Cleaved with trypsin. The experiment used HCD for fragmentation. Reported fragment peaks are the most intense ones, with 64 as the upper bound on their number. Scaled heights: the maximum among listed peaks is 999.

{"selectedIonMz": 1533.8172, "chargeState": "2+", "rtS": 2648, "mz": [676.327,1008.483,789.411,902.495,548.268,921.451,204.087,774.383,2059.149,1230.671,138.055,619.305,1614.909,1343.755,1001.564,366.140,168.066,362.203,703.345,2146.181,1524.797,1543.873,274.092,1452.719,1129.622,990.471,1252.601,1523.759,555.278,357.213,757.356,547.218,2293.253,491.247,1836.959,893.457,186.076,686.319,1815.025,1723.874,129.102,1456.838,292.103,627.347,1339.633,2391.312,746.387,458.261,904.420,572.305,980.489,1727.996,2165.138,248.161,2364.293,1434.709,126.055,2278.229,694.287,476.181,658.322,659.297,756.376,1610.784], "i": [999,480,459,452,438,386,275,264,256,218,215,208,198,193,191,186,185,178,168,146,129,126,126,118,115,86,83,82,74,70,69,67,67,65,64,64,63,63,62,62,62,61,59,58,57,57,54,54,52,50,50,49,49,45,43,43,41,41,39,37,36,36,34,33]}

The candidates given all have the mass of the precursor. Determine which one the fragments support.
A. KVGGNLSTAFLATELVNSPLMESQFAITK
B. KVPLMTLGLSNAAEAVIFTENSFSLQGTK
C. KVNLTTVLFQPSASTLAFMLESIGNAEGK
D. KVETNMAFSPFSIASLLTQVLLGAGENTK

KVETNMAFSPFSIASLLTQVLLGAGENTK, labeled D. Tally of matched b and y ions: 1 for A, 2 for B, 1 for C and 38 for D.

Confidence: almost certain, 99%
Fragment matches:
676.327 → y(7)
1008.483 → b(9)
789.411 → y(8)
902.495 → y(9)
548.268 → y(5)
921.451 → b(8)
774.383 → b(7)
2059.149 → y(20)
1230.671 → y(12)
619.305 → y(6)
1614.909 → y(16)
1343.755 → y(13)
1001.564 → y(10)
362.203 → y(3)
703.345 → b(6)
2146.181 → y(21)
1524.797 → prec-18^2
1543.873 → y(15)
1452.719 → b(13)
1129.622 → y(11)
990.471 → b(9)-18
1252.601 → b(11)
1523.759 → b(14)
555.278 → b(5)-17
357.213 → b(3)
757.356 → b(7)-17
2293.253 → y(22)
491.247 → y(4)
1836.959 → b(17)
893.457 → a(8)
686.319 → b(6)-17
1815.025 → y(18)
1723.874 → b(16)
129.102 → y(1)-18
1456.838 → y(14)
1339.633 → b(12)
2391.312 → b(22)
746.387 → a(7)
458.261 → b(4)
904.420 → b(8)-17
572.305 → b(5)
980.489 → a(9)
1727.996 → y(17)
2165.138 → b(20)
248.161 → y(2)
2364.293 → y(23)
1434.709 → b(13)-18
2278.229 → b(21)
476.181 → int(ETNM)
658.322 → y(7)-18
659.297 → y(7)-17
756.376 → b(7)-18
1610.784 → b(15)